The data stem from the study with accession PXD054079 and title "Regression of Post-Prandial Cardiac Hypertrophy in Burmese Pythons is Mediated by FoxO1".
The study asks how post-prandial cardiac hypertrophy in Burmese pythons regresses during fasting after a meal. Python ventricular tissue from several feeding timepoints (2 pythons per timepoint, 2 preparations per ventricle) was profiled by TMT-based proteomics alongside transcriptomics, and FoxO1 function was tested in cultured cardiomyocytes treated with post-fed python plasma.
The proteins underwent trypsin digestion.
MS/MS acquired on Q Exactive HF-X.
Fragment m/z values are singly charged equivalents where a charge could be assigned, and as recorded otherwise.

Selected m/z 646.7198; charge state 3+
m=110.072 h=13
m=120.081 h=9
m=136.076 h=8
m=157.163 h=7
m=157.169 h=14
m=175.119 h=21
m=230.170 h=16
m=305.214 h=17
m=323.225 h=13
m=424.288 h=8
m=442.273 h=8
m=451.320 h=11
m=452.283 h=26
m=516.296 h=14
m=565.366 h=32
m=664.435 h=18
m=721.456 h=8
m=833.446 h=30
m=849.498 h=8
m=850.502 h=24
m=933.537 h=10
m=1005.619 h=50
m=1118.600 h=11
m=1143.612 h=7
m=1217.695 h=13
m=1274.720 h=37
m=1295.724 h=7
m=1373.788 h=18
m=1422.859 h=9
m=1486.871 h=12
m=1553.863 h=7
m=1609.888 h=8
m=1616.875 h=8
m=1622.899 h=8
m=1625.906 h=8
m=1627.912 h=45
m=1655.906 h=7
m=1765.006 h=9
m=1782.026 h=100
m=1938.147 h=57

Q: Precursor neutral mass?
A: 1937.138 Da, calculated as (m/z − 1.00728) × 3.

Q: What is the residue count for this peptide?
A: It contains 12 residues.

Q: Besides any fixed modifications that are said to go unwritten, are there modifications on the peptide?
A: Yes. Mods: a TMTpro tag on the N-terminus and a TMTpro tag on K8.

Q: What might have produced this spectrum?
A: [TMTpro]-FLVGPDGK[TMTpro]PLMR (prob. 0.99)

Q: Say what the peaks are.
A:
120.081 imm. F
175.119 y1
305.214 intact tag
424.288 a1
452.283 b1
516.296 y4
565.366 b2
664.435 b3
721.456 b4
933.537 b6
1005.619 y6
1217.695 y8
1274.720 y9
1373.788 y10
1422.859 b8
1486.871 y11
1938.147 parent

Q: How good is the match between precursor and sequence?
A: The calculated m/z is 646.7212, so the error is -2.2 ppm.

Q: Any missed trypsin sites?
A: No missed cleavages.

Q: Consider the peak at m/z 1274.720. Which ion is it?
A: m/z 1274.720 is identified as y9, representing the last 9 residues (GPDGKPLMR), charge 1+.